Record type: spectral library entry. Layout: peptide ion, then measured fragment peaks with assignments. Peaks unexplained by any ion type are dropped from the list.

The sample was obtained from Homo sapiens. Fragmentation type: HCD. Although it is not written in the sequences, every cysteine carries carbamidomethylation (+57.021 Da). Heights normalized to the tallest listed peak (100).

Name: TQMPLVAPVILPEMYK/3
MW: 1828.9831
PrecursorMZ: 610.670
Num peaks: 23
129.102 9 y1-H2O
130.087 4 y1-NH3
136.076 12 immonium Y
147.113 8 y1
230.114 36 b2
310.178 11 y2
310.213 41 int. PLV
342.185 7 int. MPL
358.143 10 int. PEM
361.154 7 b3
381.252 11 int. PLVA
441.217 9 y3
545.305 11 y9^2
571.296 34 b5
652.358 7 b6-H2O
667.312 100 y5
670.359 29 b6
723.387 6 b7-H2O
741.395 36 b7
780.393 41 y6
893.482 60 y7
992.557 21 y8
1089.608 30 y9
Estimated confidence: 99%

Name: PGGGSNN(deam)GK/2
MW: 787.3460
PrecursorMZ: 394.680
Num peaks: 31
127.087 17 a2
129.103 27 y1-H2O
130.086 11 y1-NH3
147.113 9 y1
155.082 28 b2
186.124 11 y2-H2O
187.108 4 y2-NH3
202.083 3 int. SN
204.135 57 y2
212.103 9 b3
259.104 4 int. GSN
269.124 7 b4
301.151 14 y3-H2O
319.161 24 y3
338.147 4 b5-H2O
356.157 4 b5
385.675 4 parent-H2O^2
415.192 6 y4-H2O
416.178 7 y4-NH3
433.205 9 y4
502.227 3 y5-H2O
520.238 5 y5
559.248 5 y6-H2O
567.218 3 b7-H2O
577.260 8 y6
585.227 8 b7
616.270 13 y7-H2O
617.260 5 y7-NH3
634.282 32 y7
673.291 36 y8-H2O
691.303 100 y8
Estimated confidence: 90%
Could also be: PGGGSN(deam)NGK	10%

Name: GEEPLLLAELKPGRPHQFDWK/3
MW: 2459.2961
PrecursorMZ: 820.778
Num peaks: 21
129.103 26 y1-H2O
147.113 19 y1
159.077 34 a2
187.073 87 b2
333.194 89 y2
634.325 17 y10^2
634.828 19 y10^2 iso1
639.338 21 b6
698.365 16 y11^2
715.740 52 y18^3
716.075 98 y18^3 iso1
854.955 76 y14^2
911.494 67 y15^2
911.998 88 y15^2 iso1
968.040 42 y16^2
968.545 57 y16^2 iso1
1024.575 13 y17^2
1025.081 28 y17^2 iso1
1064.575 39 b19^2
1073.108 100 y18^2
1267.651 41 y10
Estimated confidence: 99%

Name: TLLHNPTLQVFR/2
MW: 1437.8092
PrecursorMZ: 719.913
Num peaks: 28
101.071 7 immonium Q
110.072 67 immonium H
120.081 10 immonium F
175.119 15 y1
187.144 19 a2
199.181 16 int. LL-CO
215.139 24 b2
223.155 6 int. LH-CO
227.175 19 int. LL
251.150 20 int. LH
252.109 29 int. HN
322.188 3 y2
365.193 9 int. LHN
437.286 11 a4
465.283 19 b4
549.318 3 y4
550.317 3 b10-H2O^2
551.328 3 a5
556.303 31 y9^2
579.326 21 b5
612.843 11 y10^2
711.393 5 parent-NH3^2
763.447 3 y6
860.498 100 y7
974.541 68 y8
1099.620 13 b10-H2O
1111.596 19 y9
1224.695 9 y10
Estimated confidence: 99%

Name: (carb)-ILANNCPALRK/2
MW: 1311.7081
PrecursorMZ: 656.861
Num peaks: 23
112.087 6 immonium R-NH3
129.103 100 a1
130.087 12 y1-NH3
133.043 3 immonium C(cam)
147.113 15 y1
157.097 53 b1
157.134 6 int. LA-CO
185.129 6 int. LA
270.181 29 b2
299.170 3 int. LAN
303.214 3 y2
341.220 3 b3
486.756 5 y8^2
522.267 30 y9^2
570.302 6 y10-NH3^2
584.388 24 y5
744.415 9 y6
858.450 8 y7
955.476 5 y8-NH3
972.499 15 y8
1026.508 7 y9-NH3
1043.544 21 y9
1156.613 9 y10
Estimated confidence: 99%